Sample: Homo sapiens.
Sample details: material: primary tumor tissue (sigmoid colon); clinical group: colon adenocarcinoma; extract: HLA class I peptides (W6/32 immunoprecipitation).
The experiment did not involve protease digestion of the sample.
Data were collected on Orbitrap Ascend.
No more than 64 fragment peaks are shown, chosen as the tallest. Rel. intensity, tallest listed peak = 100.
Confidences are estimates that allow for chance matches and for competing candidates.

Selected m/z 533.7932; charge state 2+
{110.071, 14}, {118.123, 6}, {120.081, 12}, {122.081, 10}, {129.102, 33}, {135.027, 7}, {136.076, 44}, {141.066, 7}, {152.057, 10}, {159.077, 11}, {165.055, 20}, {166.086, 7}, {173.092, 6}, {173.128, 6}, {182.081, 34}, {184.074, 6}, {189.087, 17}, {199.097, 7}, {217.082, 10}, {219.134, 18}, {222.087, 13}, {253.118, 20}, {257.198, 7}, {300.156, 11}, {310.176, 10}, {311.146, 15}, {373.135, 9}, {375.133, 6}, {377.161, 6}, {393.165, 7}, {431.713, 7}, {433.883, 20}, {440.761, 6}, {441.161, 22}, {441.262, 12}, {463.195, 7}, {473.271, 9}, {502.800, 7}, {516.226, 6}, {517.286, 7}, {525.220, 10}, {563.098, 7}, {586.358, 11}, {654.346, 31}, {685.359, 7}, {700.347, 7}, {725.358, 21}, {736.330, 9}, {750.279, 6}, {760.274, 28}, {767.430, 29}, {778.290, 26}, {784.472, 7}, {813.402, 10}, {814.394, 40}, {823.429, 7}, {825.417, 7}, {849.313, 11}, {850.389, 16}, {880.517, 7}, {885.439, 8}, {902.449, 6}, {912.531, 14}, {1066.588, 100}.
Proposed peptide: GEILSEKKY
Reliability: 0.50
Not ruled out: GELISEKKY (confidence 0.50)
Leucine and isoleucine cannot be told apart here.
Observed mass: 1065.572 Da
Identified fragments for the leading candidate: {"y1+": 182.081, "y2+": 310.176, "y5+": 654.346, "y6+": 767.430, "y7+": 880.517, "y7++": 440.761, "b3+": 300.156, "a2+": 159.077, "int. SEKK": 473.271, "Y immonium": 136.076}